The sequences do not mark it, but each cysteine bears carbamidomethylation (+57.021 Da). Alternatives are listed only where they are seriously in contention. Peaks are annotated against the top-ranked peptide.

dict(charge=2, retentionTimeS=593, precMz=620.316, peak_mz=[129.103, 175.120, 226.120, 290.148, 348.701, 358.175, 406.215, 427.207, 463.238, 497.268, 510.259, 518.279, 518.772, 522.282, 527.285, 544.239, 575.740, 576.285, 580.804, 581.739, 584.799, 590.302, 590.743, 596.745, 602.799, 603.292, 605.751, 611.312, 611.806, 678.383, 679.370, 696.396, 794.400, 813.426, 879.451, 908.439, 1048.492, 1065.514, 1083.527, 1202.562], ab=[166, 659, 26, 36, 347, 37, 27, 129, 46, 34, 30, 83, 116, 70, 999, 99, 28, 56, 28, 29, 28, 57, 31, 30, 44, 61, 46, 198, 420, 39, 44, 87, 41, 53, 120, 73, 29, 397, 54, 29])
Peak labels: 175.120 (y1), 290.148 (y2), 348.701 (y5^2), 358.175 (DKN internal), 406.215 (y6^2), 427.207 (y3), 463.238 (y7^2), 518.279 (y8-18^2), 518.772 (y8-17^2), 522.282 (DIRH internal), 527.285 (y8^2), 544.239 (b5), 576.285 (y9-17^2), 584.799 (y9^2), 611.312 (prec-18^2), 611.806 (prec-17^2), 678.383 (y5-18), 679.370 (y5-17), 696.396 (y5), 794.400 (y6-17), 813.426 (b7), 908.439 (y7-17), 1048.492 (b9-17), 1065.514 (b9)
Interpretation: ADKNDIRHDR (confidence 0.99)
Elemental formula: C49H82N20O18
Calculated monoisotopic mass: 1238.6116 Da
Share of listed intensity explained: 83%
Bonds covered: 8 of 9
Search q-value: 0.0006
From protein: Uncharacterized protein LOC113496134 (LOC113496134, A0A7E5VRY9)
Position in protein: 910-919
Precursor neutral mass: 1238.617 Da
Residues whose order the peaks leave open: I6-R7

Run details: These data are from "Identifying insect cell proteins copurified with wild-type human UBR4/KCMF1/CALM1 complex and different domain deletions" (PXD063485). Organism of origin: Trichoplusia ni. Sample details: strain: High Five cells; material: purified recombinant human UBR4/KCMF1/CALM1 complex with copurified insect proteins; extract: HisTrap affinity and size-exclusion purification. The digesting enzyme was trypsin. Recorded with HCD fragmentation (instrument: Orbitrap Exploris 480).